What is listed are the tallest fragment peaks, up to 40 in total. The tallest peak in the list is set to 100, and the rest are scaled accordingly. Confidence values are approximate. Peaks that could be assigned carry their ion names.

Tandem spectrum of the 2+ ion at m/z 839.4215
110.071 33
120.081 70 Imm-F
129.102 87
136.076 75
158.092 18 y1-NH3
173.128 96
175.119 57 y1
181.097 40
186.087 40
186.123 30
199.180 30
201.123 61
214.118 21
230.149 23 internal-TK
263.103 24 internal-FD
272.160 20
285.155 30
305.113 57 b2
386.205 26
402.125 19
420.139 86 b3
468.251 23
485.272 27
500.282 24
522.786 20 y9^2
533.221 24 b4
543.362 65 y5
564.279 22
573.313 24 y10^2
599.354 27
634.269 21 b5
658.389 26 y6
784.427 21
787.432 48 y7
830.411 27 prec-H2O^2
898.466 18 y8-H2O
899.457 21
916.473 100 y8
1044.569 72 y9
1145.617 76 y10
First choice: [Formyl]-EFDLTKEEDLAALR - high
Mods: formylation on the N-terminus
Monoisotopic mass: 1676.8257 Da
Bond coverage: 9 of 13
Precursor neutral mass: 1676.828 Da

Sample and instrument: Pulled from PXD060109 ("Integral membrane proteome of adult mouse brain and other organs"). The material is from Mus musculus. Sample conditions: genotype: wild type; material: heart; extract: integral membrane fraction (carbonate-extracted); time: adult. The proteins were cleaved with trypsin.